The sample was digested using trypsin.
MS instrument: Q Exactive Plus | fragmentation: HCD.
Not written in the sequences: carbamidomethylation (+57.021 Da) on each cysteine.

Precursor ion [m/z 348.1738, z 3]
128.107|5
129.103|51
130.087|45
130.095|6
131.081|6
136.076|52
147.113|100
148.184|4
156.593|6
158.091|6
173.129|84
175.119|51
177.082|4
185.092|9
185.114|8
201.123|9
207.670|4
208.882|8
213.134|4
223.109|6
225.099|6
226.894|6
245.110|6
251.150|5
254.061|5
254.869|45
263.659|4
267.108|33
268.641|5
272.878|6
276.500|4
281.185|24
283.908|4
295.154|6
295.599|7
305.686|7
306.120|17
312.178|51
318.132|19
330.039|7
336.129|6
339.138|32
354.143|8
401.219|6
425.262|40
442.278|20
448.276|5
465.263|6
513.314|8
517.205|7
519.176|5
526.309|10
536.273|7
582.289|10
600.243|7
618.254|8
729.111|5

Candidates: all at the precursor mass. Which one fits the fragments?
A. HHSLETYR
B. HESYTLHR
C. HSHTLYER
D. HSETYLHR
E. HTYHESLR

B fits best. b and y ion matches: 1 for A, 11 for B, 2 for C, 8 for D and 1 for E.

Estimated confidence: 99%
What each peak is: immonium Y (136.076); y2(2+) (156.593); y1-NH3 (158.091); y1 (175.119); y3(2+) (213.134); y4(2+) (263.659); b2 (267.108); y2-NH3 (295.154); y2 (312.178); b3-H2O (336.129); b3 (354.143); y3 (425.262); b4 (517.205); y4 (526.309); b5-H2O (600.243); b5 (618.254)